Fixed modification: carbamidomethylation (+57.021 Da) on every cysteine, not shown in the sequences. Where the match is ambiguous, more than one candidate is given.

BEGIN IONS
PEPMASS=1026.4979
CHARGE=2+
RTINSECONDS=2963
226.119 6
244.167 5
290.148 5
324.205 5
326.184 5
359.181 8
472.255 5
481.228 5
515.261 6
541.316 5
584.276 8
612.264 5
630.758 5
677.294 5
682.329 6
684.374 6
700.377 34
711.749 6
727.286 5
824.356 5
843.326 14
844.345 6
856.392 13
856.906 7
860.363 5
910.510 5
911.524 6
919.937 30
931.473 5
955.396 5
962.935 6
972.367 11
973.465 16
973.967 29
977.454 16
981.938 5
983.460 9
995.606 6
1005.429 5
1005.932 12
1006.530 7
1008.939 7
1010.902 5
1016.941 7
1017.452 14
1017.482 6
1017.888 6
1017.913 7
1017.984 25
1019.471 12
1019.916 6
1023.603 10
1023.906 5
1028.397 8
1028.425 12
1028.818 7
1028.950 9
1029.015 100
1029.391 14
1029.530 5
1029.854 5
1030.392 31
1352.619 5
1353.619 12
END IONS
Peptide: VNKPFNPLLGETYECDR
Confidence: 0.90
Modified residues: only the fixed ones | Elemental formula: C90H138N24O29S | Explained intensity: 26% | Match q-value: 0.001 | Order not fixed by the main ion series: V1-N2, K3-N6, P7-L8, T12-C15, D16-R17
Ion assignments:
m/z 700.38: b6
m/z 919.94: y15^2+
m/z 1017.98: p-NH3^2+
m/z 843.33: y6
m/z 1029.39: y8
m/z 972.37: y7
m/z 1023.60: b9
m/z 995.61: a9
m/z 1017.48: p-H2O^2+
m/z 472.26: int(FNPL)
m/z 324.21: b3-H2O
m/z 910.51: b8
m/z 1352.62: y11
m/z 290.15: y2

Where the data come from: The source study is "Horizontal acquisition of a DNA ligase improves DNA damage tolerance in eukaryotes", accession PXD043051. The sample is from Adineta vaga. Conditions of this sample: material: whole animal soluble protein extract. Peptides were produced with trypsin as the protease. The instrument was timsTOF Pro.